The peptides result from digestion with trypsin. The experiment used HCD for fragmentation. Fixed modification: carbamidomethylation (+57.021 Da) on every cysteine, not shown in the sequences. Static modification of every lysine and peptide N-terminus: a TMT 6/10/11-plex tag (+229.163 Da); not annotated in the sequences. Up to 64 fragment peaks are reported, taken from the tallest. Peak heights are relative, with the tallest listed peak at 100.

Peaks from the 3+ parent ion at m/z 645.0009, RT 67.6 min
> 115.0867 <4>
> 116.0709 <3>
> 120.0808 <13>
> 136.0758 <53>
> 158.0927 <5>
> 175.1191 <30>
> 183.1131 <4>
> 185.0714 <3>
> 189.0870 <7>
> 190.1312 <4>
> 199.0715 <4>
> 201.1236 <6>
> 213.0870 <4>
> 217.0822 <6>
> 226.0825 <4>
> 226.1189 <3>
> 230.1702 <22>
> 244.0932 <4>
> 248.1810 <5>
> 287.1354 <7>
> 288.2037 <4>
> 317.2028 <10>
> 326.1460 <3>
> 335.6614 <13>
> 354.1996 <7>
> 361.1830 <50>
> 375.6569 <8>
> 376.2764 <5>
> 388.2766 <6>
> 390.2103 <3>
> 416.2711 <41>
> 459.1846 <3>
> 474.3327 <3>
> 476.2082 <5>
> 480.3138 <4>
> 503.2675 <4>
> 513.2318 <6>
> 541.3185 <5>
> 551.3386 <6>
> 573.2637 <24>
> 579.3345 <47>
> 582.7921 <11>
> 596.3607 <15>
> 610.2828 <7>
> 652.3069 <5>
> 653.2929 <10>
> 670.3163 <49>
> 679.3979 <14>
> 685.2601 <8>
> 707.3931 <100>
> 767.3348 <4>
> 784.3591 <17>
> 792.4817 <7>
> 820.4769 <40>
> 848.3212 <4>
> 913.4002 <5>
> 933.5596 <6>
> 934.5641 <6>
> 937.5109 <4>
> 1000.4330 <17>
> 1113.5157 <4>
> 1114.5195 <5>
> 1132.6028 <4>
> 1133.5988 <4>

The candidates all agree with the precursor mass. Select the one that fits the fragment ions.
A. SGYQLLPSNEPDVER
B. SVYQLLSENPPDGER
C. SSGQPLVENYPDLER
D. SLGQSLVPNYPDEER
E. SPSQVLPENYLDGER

The peptide is SVYQLLSENPPDGER (B).

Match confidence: 99%
Fragment assignments:
m/z 136.0758: imm(Y)
m/z 158.0927: y_1-NH3
m/z 175.1191: y_1
m/z 183.1131: internal-LS-H2O
m/z 189.0870: internal-SE-CO
m/z 199.0715: internal-SE-H2O
m/z 201.1236: internal-LS
m/z 213.0870: internal-PD
m/z 217.0822: internal-SE
m/z 226.0825: internal-EN-H2O
m/z 230.1702: tag ion
m/z 244.0932: internal-EN
m/z 287.1354: y_5^2
m/z 317.2028: b_1
m/z 335.6614: y_6^2
m/z 361.1830: y_3
m/z 388.2766: a_2
m/z 416.2711: b_2
m/z 459.1846: y_4-NH3
m/z 476.2082: y_4
m/z 551.3386: a_3
m/z 573.2637: y_5
m/z 579.3345: b_3
m/z 652.3069: y_6-H2O
m/z 653.2929: y_6-NH3
m/z 670.3163: y_6
m/z 679.3979: a_4
m/z 707.3931: b_4
m/z 767.3348: y_7-NH3
m/z 784.3591: y_7
m/z 792.4817: a_5
m/z 820.4769: b_5
m/z 913.4002: y_8
m/z 933.5596: b_6
m/z 934.5641: b_6 M+1
m/z 1000.4330: y_9
m/z 1113.5157: y_10
m/z 1114.5195: y_10 M+1
m/z 1132.6028: b_8-NH3
m/z 1133.5988: b_8-NH3 M+1